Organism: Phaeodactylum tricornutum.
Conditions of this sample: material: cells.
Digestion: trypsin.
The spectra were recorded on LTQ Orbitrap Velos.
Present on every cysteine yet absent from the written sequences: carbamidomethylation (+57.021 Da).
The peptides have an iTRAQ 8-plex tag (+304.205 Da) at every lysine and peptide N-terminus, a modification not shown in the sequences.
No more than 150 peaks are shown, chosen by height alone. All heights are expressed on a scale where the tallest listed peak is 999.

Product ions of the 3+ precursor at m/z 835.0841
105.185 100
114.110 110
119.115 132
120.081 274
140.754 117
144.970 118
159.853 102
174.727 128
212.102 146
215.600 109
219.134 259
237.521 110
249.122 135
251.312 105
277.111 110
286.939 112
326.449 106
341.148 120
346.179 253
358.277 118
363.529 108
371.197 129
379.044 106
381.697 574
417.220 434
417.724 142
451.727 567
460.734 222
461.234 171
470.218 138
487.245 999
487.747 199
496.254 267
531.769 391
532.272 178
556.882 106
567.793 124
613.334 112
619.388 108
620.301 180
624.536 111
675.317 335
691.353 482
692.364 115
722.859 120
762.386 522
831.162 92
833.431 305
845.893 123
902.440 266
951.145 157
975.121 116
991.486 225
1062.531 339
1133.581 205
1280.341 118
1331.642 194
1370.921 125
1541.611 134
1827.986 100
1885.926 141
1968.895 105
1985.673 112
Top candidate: DQ(deam)AAAASAAADTISTLDAFTSSL (85%)
Theoretical neutral mass: 2502.2280 Da
Precursor mass error: +1.0 ppm
Bond coverage: 7 of 22
Protein match: Uncharacterized protein (PTTT1_LOCUS10776, A0A8J9S4S7)
Protein's organism: Phaeodactylum tricornutum
Observed mass: 2502.230 Da
Stretches of unproven order: D1-A4, S7-A8, D11-S21, S22-L23
Ion assignments: b5 at 762.386; b4 at 691.353; b9 at 1062.531; b6 at 833.431; b7-18 at 902.440; y2 at 219.134; b8 at 991.486; b10 at 1133.581; b12-18 at 1331.642; tag reporter at 119.115; tag reporter at 114.110